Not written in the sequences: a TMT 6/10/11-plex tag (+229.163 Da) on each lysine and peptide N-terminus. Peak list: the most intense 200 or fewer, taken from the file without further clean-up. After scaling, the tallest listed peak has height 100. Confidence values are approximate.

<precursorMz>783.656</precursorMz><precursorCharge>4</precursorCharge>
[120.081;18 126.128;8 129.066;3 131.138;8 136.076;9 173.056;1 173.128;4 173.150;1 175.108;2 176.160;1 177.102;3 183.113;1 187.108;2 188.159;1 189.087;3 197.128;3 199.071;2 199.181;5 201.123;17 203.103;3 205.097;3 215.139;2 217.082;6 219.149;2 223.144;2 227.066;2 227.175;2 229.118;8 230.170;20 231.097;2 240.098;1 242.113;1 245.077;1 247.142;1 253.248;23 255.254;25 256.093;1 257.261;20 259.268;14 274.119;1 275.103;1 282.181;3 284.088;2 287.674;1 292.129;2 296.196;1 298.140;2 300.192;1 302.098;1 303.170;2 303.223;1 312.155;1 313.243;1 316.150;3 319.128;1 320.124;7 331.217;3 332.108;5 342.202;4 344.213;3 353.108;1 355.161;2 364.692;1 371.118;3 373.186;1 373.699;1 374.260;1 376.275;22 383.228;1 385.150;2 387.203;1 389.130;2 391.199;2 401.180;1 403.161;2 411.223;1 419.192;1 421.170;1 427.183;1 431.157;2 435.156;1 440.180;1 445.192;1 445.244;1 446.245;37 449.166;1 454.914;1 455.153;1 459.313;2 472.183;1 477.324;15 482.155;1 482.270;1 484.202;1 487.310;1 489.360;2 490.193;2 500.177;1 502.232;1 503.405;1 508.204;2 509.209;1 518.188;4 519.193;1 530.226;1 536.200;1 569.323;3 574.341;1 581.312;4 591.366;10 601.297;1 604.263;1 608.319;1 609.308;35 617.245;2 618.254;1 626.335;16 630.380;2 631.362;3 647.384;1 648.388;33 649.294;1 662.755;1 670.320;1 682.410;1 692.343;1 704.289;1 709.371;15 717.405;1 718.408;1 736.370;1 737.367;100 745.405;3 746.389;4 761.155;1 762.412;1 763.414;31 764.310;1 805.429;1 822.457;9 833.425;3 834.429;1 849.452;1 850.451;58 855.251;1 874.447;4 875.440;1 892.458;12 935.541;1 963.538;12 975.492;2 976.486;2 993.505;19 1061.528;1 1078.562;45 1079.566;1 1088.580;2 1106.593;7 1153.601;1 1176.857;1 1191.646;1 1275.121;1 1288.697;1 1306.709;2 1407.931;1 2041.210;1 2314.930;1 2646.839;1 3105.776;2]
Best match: TDYQLIDISEDGFVSLLTEN[Deamidated]GNTK
Probability: 0.99
Runners-up: none found
Explained intensity: 77% | Backbone bonds with an ion: 18 of 23 | Precursor neutral mass: 3130.595 Da | Residues whose order the peaks leave open: S9-D11, G12-V14, S15-L16
Interpreted peaks: 737.367: b4 | 850.451: b5 | 1078.562: b7 | 446.245: b2 | 609.308: b3 | 648.388: y4 | 763.414: y5 | 376.275: y1 | 230.170: intact tag | 993.505: y7 | 120.081: immonium F | 201.123: IS internal | 477.324: y2 | 709.371: a4 | 963.538: b6 | 892.458: y6 | 591.366: y3 | 822.457: a5 | 136.076: immonium Y | 126.128: reporter ion | 131.138: reporter ion | 229.118: ID internal | 1106.593: y8 | 320.124: DGF internal | 217.082: SE internal | 332.108: SED internal | 199.181: LI-CO internal | 342.202: LID internal | 173.128: IS-CO internal | 581.312: a3 | 746.389: y5-NH3 | 874.447: y6-H2O | 282.181: VSL-H2O internal | 631.362: y4-NH3 | 316.150: DIS internal | 189.087: SE-CO internal | 177.102: GF-CO internal | 745.405: y5-H2O | 205.097: GF internal | 331.217: b1 | 833.425: b5-NH3 | 203.103: TE-CO internal | 197.128: LT-H2O internal | 975.492: y7-H2O | 227.066: ED-H2O internal | 298.140: DIS-H2O internal | 187.108: VS internal | 199.071: SE-H2O internal | 1306.709: y10 | 292.129: YQ internal | 227.175: LI internal | 231.097: TE internal | 630.380: y4-H2O | 284.088: EDG-H2O internal | 459.313: y2-H2O | 389.130: SEDG internal | 1088.580: y8-H2O | 219.149: FV-CO internal | 391.199: GFVS internal | 215.139: LT internal | 574.341: y3-NH3 | 302.098: EDG internal | 245.077: ED internal | 247.142: FV internal | 1191.646: b8 | 183.113: IS-H2O internal | 935.541: a6 | 303.223: a1 | 805.429: y13(2+) | 173.056: DG internal | 1061.528: b7-NH3 | 1288.697: y10-H2O | 300.192: VSL internal | 449.166: EDGF internal | 287.674: y3-NH3(2+) | 419.192: DGFV internal | 445.192: DISE internal | 373.699: y5-NH3(2+) | 834.429: b5-NH3 iso1 | 1079.566: b7 iso1

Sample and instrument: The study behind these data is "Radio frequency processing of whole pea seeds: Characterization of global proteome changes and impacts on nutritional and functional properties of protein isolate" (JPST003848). Species sampled: Lathyrus oleraceus subsp. oleraceus. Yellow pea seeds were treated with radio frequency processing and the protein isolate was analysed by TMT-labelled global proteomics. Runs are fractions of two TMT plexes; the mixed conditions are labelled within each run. Sample conditions: material: seed protein isolate. Digestion was done with trypsin. MS instrument: Q Exactive.